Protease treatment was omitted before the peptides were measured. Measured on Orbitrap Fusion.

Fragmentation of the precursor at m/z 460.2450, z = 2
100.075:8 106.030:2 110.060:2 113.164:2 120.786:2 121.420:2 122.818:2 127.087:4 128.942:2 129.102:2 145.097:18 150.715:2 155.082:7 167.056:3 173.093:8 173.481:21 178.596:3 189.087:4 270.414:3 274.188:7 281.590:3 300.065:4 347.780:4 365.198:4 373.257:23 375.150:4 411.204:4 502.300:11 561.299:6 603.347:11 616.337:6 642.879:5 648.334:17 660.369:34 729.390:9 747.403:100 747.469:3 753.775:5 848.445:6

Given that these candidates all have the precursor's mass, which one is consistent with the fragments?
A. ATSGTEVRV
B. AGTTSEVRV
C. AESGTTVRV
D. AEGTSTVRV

A (ATSGTEVRV). b and y ions that find a matching peak: 8 for A, 4 for B, 3 for C and 3 for D.

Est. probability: 0.99
Peak identities:
274.188 → y2
373.257 → y3
502.300 → y4
603.347 → y5
660.369 → y6
747.403 → y7
848.445 → y8
173.093 → b2
100.075 → y1-H2O
729.390 → y7-H2O
365.198 → y7-H2O^2+
155.082 → b2-H2O
145.097 → a2
189.087 → int TS
375.150 → int SGTE